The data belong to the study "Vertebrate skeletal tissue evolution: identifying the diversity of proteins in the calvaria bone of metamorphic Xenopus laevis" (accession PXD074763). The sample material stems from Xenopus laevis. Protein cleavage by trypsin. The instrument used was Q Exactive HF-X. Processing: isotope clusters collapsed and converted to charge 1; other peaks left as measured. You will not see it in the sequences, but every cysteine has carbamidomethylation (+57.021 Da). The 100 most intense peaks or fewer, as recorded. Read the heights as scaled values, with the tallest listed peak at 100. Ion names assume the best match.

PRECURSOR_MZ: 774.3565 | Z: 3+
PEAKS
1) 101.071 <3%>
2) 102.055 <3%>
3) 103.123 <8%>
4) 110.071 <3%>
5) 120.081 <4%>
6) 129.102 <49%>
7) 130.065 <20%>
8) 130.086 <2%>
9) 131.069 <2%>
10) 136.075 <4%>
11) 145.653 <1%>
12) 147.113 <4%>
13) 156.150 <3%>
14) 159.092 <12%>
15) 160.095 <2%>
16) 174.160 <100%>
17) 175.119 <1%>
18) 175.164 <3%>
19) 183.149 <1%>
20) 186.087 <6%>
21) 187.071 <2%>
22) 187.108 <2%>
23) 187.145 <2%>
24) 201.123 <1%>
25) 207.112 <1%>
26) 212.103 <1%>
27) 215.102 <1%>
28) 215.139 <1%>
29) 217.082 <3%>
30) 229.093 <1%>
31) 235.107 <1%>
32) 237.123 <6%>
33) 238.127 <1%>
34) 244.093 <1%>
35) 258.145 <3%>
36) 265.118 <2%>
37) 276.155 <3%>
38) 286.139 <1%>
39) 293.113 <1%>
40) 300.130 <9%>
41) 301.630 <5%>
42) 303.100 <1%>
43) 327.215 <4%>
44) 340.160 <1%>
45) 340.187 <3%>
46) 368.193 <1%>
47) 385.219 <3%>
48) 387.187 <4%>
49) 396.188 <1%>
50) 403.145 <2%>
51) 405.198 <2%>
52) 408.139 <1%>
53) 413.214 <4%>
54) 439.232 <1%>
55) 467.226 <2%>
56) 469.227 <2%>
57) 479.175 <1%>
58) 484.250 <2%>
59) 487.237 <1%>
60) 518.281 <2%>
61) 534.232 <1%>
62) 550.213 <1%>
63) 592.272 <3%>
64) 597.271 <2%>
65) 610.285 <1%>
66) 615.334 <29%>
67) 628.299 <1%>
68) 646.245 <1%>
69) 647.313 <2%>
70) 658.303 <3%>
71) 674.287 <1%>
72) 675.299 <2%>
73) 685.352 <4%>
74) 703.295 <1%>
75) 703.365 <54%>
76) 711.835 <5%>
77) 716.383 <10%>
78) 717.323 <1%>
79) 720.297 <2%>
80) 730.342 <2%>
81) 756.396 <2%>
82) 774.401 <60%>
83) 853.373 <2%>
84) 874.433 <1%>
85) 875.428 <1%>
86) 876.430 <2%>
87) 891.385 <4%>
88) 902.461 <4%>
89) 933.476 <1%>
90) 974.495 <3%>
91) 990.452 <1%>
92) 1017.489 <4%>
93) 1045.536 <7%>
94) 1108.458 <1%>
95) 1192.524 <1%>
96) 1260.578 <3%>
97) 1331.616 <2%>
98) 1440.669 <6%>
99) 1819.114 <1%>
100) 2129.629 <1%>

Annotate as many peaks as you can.
147.11 → y1
276.16 → y2
405.20 → y3
518.28 → y4
615.33 → y5
716.38 → y6
902.46 → y7
1017.49 → y8
1260.58 → y11
1331.62 → y12
186.09 → b2
300.13 → b3
413.21 → b4
484.25 → b5
647.31 → b6
891.39 → b8
990.45 → b9
129.10 → y1-H2O
130.09 → y1-NH3
258.15 → y2-H2O
387.19 → y3-H2O
396.19 → b4-NH3
467.23 → b5-NH3
385.22 → a4
244.09 → int(GGE)
286.14 → int(DVA)
340.19 → int(PIE)
408.14 → int(YED)
469.23 → int(PIEE)
479.18 → int(AYED)
102.06 → imm E
136.08 → imm Y
159.09 → imm W
160.10 → imm W isotope

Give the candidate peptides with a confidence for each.
ANNIAYEDVAGGEDWTPIEEK, probability 0.99